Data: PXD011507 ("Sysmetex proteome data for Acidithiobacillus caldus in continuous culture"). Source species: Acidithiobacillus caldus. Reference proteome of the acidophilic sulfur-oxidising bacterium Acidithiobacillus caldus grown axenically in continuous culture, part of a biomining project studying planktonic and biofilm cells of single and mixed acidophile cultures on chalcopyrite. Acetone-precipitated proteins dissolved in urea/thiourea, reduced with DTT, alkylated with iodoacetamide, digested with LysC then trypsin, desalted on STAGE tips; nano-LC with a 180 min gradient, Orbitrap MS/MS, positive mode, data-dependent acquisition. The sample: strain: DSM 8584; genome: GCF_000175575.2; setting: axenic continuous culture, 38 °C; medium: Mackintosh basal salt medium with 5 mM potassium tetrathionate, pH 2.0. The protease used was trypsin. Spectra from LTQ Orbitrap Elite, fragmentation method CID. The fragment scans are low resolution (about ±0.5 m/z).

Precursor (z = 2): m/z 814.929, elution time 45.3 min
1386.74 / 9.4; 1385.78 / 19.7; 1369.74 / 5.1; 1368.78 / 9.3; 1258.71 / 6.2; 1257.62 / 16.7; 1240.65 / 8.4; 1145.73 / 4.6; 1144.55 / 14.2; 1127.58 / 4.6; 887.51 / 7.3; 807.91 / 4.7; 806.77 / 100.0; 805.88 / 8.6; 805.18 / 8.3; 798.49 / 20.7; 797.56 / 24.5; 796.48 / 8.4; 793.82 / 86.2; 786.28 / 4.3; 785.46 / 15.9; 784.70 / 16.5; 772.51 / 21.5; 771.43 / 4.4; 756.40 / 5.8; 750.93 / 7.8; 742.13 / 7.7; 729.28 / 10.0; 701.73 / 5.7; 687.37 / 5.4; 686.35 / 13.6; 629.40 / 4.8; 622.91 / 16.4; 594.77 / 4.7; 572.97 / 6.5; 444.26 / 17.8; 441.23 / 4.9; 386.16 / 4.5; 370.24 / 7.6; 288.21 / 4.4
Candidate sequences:
1) [+43.0058]-ERGEQLMQELKPK (more likely than not, 75%)
Observed mass: 1627.843 Da
Fragment assignments: b3 at 386.16 | b7(2+) at 444.26 | b9(2+) at 572.97 | b10(2+) at 629.40 | y12(2+) at 729.28 | b12(2+) at 742.13 | b6 at 756.40 | p-H2O(2+) at 805.88 | p-NH3(2+) at 806.77 | b7 at 887.51 | b9-NH3 at 1127.58 | b9 at 1144.55 | b9 isotope at 1145.73 | b10-NH3 at 1240.65 | b10 at 1257.62 | b10 isotope at 1258.71 | b11-NH3 at 1368.78 | b11-NH3 isotope at 1369.74 | b11 at 1385.78 | b11 isotope at 1386.74